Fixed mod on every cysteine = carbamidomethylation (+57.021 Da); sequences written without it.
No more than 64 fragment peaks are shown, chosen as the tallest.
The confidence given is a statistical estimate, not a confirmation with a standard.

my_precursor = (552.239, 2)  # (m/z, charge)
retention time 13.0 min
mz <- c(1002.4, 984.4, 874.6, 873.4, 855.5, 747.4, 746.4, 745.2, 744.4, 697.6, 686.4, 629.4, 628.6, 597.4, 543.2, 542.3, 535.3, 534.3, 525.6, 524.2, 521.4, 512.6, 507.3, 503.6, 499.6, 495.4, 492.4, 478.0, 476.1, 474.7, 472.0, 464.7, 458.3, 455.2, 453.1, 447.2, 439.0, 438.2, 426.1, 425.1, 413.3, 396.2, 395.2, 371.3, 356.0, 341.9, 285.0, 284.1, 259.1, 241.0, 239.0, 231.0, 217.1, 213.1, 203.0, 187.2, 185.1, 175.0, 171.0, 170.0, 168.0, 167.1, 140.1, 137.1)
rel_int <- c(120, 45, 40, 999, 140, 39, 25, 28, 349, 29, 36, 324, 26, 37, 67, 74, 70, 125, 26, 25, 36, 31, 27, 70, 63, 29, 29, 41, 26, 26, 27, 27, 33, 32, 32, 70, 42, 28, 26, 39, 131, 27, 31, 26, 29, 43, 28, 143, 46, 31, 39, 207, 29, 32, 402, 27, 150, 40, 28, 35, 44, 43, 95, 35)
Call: TEEDSEEVR(+10)
Confidence: 99%
Alternative assignments: none
Modifications: a heavy SILAC label on R9; Calculated mass: 1102.4654 Da; Bond coverage: 8 of 8; From protein: Hsp90 co-chaperone Cdc37 (CDC37, Q16543); Precursor neutral mass: 1102.463 Da; Order taken from the database: none
Fragment ions: 167.1 [y1-H2O], 185.1 [y1], 203.0 [a2], 213.1 [b2-H2O], 231.0 [b2], 284.1 [y2], 395.2 [y3-H2O], 413.3 [y3], 524.2 [y4-H2O], 534.3 [a5], 542.3 [y4], 629.4 [y5], 744.4 [y6], 745.2 [y6 isotope], 855.5 [y7-H2O], 873.4 [y7], 984.4 [y8-H2O], 1002.4 [y8]

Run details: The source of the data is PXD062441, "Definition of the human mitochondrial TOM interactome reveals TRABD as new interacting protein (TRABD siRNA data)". Organism of origin: Homo sapiens. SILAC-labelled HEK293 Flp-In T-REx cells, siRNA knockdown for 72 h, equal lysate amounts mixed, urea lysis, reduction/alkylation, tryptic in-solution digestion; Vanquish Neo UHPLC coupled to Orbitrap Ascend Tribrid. Sample details: strain: HEK293 Flp-In T-REx; material: whole cell lysate; medium: SILAC DMEM high glucose with 10% dialyzed FBS; time: 72 h after siRNA transfection; silac mix: TRABD siRNA versus non-targeting siRNA. Proteolysis was carried out with trypsin. Setup: Orbitrap Ascend, HCD. Fragments were measured at unit resolution, so match them within 0.5 m/z.